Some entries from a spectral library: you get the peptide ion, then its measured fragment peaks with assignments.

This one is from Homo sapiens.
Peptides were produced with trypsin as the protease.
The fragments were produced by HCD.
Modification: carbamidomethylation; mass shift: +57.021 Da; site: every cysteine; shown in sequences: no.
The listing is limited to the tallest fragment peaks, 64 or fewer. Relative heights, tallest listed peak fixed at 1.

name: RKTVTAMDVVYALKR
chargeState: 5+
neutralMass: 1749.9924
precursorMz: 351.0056
peak_mz	INTENSITY	label
56.050	0.080
58.066	0.029
61.011	0.169
72.081	1.000	immonium V
74.061	0.053	immonium T
81.070	0.064
84.081	0.051	immonium K-NH3
86.097	0.037	immonium L/I
88.040	0.139	immonium D
104.053	0.297	immonium M
114.565	0.033
123.117	0.252
127.086	0.050
129.103	0.059
136.076	0.400	immonium Y
143.094	0.315
145.049	0.032
145.097	0.054	TA-CO internal
171.149	0.060
173.092	0.062	TA internal
175.089	0.030
175.119	0.165	y1
184.134	0.057
187.108	0.165	DV-CO internal
190.125	0.108
202.108	0.185
207.113	0.076	YA-CO internal
213.640	0.033
215.103	0.083	DV internal
227.138	0.033
235.106	0.040	YA internal
235.144	0.114	VY-CO internal
243.146	0.074
244.171	0.035	y4²⁺
245.149	0.057
263.138	0.045	VY internal
264.684	0.047
284.186	0.036
284.433	0.057
284.518	0.091
284.684	0.095	b5-H2O²⁺
285.183	0.035
303.212	0.050	y2
306.202	0.040
315.208	0.118
320.201	0.076	b6-H2O²⁺
325.702	0.243	y5²⁺
329.205	0.136	b6²⁺
356.727	0.088
375.237	0.157	y6²⁺
384.735	0.051
394.725	0.030	b7²⁺
416.298	0.129	y3
424.772	0.032	y7²⁺
452.239	0.117	b8²⁺
457.329	0.054
482.284	0.031	y8²⁺
487.336	0.314	y4
650.399	0.244	y5
657.405	0.042	b6
710.186	0.018
710.284	0.028
749.468	0.053	y6
772.437	0.028
$$$$
Est. probability: 0.99

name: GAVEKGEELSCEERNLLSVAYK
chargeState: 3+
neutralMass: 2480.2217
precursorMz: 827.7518
peak_mz	INTENSITY	label
101.071	0.287	a2
102.055	0.182	immonium E
110.072	0.314
120.081	0.376
129.065	0.123	b2
129.102	1.000	y1-H2O
130.086	0.228	y1-NH3
133.043	0.092	immonium C(cam)
136.076	0.906	immonium Y
137.116	0.262
141.102	0.156
143.118	0.107	AV-CO internal
147.113	0.450	y1
159.091	0.152
169.133	0.071
171.112	0.068	AV internal
173.128	0.088	LS-CO internal
175.119	0.140
183.112	0.192	LS-H2O internal
185.091	0.078
185.128	0.086
185.165	0.115
200.139	0.107	a3
201.123	0.153	LS internal
215.138	0.093
228.134	0.583	b3
229.118	0.152	VE internal
233.132	0.118
240.134	0.367	EK-H2O internal
242.150	0.074
249.160	0.139
251.150	0.081
258.108	0.103
258.145	0.127	EK internal
272.174	0.122
310.175	0.414	y2
314.136	0.079
329.182	0.117	a4
357.175	0.245	b4
381.213	0.215	y3
567.315	0.103	y5
596.839	0.083	y10²⁺
671.338	0.071	b7
702.065	0.077
709.022	0.213
710.745	0.325
746.371	0.114
752.034	0.094	y19³⁺
752.368	0.200	y19³⁺ 13C
761.344	0.073
785.061	0.136	y20³⁺
785.396	0.267	y20³⁺ 13C
800.386	0.068	b8
816.398	0.076
821.742	0.133	parent-H2O³⁺
901.428	0.085	b16²⁺
905.943	0.077	y15²⁺
970.471	0.125	y16²⁺
992.471	0.085	b18-H2O²⁺
998.985	0.661	y17²⁺
1063.031	0.224	y18²⁺
1086.536	0.166	b20²⁺
1100.518	0.073
1127.557	0.156	y19²⁺
$$$$
Est. probability: 0.99